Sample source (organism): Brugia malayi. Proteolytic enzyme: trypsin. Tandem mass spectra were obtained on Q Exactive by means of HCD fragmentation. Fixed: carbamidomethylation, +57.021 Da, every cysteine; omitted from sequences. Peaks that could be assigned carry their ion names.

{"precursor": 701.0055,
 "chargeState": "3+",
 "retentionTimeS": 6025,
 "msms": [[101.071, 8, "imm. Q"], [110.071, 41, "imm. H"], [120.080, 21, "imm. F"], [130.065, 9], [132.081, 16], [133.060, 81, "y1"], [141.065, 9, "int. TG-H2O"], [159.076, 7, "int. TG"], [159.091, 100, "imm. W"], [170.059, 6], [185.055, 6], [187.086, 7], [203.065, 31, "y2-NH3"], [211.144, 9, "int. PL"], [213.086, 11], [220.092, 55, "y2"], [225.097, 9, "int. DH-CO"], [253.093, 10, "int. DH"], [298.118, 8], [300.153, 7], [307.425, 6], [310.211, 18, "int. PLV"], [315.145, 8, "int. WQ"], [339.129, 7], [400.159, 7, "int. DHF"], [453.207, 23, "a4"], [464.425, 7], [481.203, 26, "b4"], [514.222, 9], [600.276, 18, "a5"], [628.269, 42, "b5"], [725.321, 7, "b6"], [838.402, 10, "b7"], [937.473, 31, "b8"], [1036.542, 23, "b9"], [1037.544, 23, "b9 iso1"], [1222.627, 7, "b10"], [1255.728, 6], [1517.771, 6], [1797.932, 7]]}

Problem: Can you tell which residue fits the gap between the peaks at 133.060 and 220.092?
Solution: Between the peaks lies a gap of 87.032, matching serine (S), for which the residue mass is 87.032.

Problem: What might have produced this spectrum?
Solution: LDDHFPLVVWQTGSGTQSN
Confidence: near certain

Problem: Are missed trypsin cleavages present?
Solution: None present.

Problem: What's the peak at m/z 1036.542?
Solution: The identity of the m/z 1036.542 peak is b9: the first 9 residues (LDDHFPLVV), charge 1+.

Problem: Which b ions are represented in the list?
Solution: b4, b5, b6, b7, b8, b9 and b10.